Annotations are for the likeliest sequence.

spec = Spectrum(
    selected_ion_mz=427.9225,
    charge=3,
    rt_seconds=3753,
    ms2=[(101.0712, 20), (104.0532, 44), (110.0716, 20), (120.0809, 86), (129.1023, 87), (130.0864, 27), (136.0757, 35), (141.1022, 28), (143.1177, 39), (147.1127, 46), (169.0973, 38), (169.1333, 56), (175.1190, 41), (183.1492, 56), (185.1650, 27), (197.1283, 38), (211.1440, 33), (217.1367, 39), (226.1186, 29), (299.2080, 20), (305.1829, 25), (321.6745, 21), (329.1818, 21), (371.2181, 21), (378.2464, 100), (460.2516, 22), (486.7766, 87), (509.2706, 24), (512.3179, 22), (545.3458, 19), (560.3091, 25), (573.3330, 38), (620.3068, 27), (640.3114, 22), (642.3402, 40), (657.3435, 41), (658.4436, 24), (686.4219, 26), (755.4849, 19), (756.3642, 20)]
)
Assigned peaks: 175.1190 y1 +R, 486.7766 y9 2+, 211.1440 b2 +LP, 183.1492 a2
Candidates, best first:
  LPVPAVKDTVSR, probability 90%
Modified residues: none
Mass error: +0.3 ppm
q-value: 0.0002
Source protein: Carnitine O-palmitoyltransferase 1, liver isoform (Cpt1a, P97742)
Position in protein: 174-185
Species: Mus musculus
Precursor neutral mass: 1280.746 Da
Residues whose order the peaks leave open: L1-P2, P4-S11

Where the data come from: The sample derives from Mus musculus. Experimental condition: genotype: wild type; material: bladder; extract: integral membrane fraction (carbonate-extracted); time: adult. Enzyme used for proteolysis: trypsin.